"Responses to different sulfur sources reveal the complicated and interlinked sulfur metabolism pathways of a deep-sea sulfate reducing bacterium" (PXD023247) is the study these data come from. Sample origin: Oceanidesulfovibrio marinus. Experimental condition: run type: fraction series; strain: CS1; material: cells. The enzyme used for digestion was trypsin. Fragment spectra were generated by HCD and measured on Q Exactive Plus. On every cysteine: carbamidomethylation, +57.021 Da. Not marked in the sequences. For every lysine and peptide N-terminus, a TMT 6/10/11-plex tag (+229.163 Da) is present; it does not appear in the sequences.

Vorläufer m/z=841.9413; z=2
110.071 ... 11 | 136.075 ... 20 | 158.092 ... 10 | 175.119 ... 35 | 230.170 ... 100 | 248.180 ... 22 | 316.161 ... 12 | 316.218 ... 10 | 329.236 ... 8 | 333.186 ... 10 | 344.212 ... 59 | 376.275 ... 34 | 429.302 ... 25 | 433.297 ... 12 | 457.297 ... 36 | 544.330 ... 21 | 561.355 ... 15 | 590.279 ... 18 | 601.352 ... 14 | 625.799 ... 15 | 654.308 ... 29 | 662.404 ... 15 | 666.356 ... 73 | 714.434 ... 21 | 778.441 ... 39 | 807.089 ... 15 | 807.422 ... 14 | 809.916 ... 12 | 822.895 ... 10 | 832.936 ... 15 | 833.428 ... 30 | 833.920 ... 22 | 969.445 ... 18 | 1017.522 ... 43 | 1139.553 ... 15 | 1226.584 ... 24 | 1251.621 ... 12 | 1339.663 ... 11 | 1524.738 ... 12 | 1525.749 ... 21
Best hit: NISGIGMDYAVTGR
Posterior probability: 0.99
Runners-up: none found
Molecular formula: C69[13C]4H120N19[15N]O23S; Calculated mass: 1681.8660 Da; Precursor mass error: +1.2 ppm; Intensity explained: 66%; Bond coverage: 9 of 13; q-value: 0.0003; Measured neutral mass: 1681.868 Da; Order not fixed by the main ion series: G6-D8, Y9-A10, T12-G13
Fragment matches:
110.071 ... 11 (?) | 136.075 ... 20 (imm Y) | 158.092 ... 10 (y1-NH3) | 175.119 ... 35 (y1) | 230.170 ... 100 (tag ion) | 248.180 ... 22 (?) | 316.161 ... 12 (y3-NH3) | 316.218 ... 10 (a1) | 329.236 ... 8 (?) | 333.186 ... 10 (y3) | 344.212 ... 59 (b1) | 376.275 ... 34 (?) | 429.302 ... 25 (a2) | 433.297 ... 12 (?) | 457.297 ... 36 (b2) | 544.330 ... 21 (b3) | 561.355 ... 15 (?) | 590.279 ... 18 (?) | 601.352 ... 14 (b4) | 625.799 ... 15 (?) | 654.308 ... 29 (?) | 662.404 ... 15 (?) | 666.356 ... 73 (y6) | 714.434 ... 21 (b5) | 778.441 ... 39 (?) | 807.089 ... 15 (?) | 807.422 ... 14 (?) | 809.916 ... 12 (?) | 822.895 ... 10 (?) | 832.936 ... 15 (parent-H2O++) | 833.428 ... 30 (parent-NH3++) | 833.920 ... 22 (?) | 969.445 ... 18 (y9) | 1017.522 ... 43 (b8) | 1139.553 ... 15 (y11) | 1226.584 ... 24 (y12) | 1251.621 ... 12 (b10) | 1339.663 ... 11 (y13) | 1524.738 ... 12 (?) | 1525.749 ... 21 (?)